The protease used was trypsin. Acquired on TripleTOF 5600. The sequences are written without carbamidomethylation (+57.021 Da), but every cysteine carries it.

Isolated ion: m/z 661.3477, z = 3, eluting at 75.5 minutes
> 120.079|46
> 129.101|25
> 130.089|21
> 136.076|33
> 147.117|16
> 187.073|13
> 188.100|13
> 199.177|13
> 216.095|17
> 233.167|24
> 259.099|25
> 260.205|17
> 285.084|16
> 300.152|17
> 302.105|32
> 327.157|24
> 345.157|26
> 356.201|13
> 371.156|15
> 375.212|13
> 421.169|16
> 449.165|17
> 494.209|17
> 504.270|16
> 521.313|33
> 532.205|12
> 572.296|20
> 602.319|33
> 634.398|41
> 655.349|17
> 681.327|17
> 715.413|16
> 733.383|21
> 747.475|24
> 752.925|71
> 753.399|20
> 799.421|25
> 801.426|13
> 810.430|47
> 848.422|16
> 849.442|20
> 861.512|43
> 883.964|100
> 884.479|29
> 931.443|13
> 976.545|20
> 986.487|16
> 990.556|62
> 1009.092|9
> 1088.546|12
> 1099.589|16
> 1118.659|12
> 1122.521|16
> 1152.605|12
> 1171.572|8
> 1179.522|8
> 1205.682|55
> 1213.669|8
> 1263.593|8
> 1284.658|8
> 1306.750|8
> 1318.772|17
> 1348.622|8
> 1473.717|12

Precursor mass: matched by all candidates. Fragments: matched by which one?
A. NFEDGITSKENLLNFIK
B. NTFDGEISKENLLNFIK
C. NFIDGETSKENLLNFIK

B, sequence NTFDGEISKENLLNFIK. The b and y ion matches total 9 for A, 13 for B and 9 for C.

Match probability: 0.99
Peak assignments:
y4	521.31
y5	634.40
y6	747.48
y7	861.51
y8	990.56
y9	1118.66
y10	1205.68
y11	1318.77
y13^2+	752.93
y14^2+	810.43
y15^2+	883.96
b2	216.10
b12	1348.62
y1-H2O	129.10
y4-NH3	504.27
y12-H2O^2+	715.41
y14-H2O^2+	801.43
b3-H2O	345.16
a2	188.10
precursor-H2O^3+	655.35
GEI internal	300.15
TFDG internal	421.17
FDGE internal	449.17
imm F	120.08